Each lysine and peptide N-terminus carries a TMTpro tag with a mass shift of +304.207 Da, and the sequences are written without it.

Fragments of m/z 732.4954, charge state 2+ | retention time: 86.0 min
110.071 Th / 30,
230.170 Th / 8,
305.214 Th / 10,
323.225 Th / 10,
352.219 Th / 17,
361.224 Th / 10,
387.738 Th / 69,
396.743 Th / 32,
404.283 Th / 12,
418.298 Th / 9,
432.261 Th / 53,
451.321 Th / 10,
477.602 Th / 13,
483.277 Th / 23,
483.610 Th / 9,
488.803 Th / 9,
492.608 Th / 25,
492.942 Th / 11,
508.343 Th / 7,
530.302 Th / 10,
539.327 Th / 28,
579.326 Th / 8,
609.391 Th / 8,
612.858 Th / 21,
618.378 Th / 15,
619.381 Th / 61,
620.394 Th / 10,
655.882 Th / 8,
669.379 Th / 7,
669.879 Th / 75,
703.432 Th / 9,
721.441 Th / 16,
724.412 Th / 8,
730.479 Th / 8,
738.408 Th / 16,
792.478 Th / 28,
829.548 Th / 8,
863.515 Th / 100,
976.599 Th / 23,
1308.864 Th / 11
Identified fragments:
451.321,y1 +K
418.298,b1 +L
730.479,b4 +LQA
829.548,b5 +V
305.214,whole tag
Match: LLQAVLAK (prob. 90%)
Calculated mass: 1462.9732 Da; Precursor mass error: +2.1 ppm; Cleavages seen: 4 of 7; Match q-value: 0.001; Precursor neutral mass: 1462.976 Da

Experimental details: The protein sample was treated with trypsin for digestion. Measured on Orbitrap Fusion Lumos.